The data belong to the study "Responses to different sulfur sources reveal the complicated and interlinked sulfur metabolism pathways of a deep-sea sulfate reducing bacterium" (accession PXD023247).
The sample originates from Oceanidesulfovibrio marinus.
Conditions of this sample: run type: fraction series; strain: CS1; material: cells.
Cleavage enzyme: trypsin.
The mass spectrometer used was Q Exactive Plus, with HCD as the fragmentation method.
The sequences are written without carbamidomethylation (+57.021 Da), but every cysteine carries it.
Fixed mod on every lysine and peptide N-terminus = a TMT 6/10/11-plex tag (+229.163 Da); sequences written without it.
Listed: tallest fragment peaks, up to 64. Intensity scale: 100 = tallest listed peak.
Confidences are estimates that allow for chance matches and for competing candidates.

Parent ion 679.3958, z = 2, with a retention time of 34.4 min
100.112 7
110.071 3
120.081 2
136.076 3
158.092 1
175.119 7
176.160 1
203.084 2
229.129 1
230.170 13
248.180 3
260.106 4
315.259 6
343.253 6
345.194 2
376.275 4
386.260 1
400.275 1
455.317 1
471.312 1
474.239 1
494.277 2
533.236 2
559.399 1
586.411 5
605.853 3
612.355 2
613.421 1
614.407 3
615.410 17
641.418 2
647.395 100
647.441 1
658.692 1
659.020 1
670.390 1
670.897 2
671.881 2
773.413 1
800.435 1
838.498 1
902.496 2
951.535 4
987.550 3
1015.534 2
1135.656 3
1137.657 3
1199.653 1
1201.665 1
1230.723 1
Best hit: IGAGLM[+15.9949]GGPLAR (prob. 85%)
Mods: oxidation on M6 | Molecular formula: C56[13C]4H105N16[15N]O16S | Calculated mass: 1356.7750 Da | Matched intensity: 63% | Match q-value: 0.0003 | From protein: NAD(P)-dependent oxidoreductase (DQK91_14375, A0A6P1ZEQ8) | Location: 6-17 | Taxon: Oceanidesulfovibrio marinus | Neutral mass: 1356.777 Da | Cleavage: one end was not made by the enzyme
What each peak is: {"y1-NH3": 158.092, "y1": 175.119, "y2-NH3": 229.129, "whole tag": 230.170, "a1": 315.259, "b1": 343.253, "b2": 400.275, "b3": 471.312, "a5": 613.421, "b5": 641.418, "precursor-CH4SO^2+": 647.395, "precursor-H2O^2+": 670.390, "precursor-H2O^2+ isotope": 670.897, "b8-CH4SO": 838.498, "b8": 902.496, "y11-CH4SO": 951.535, "y11": 1015.534}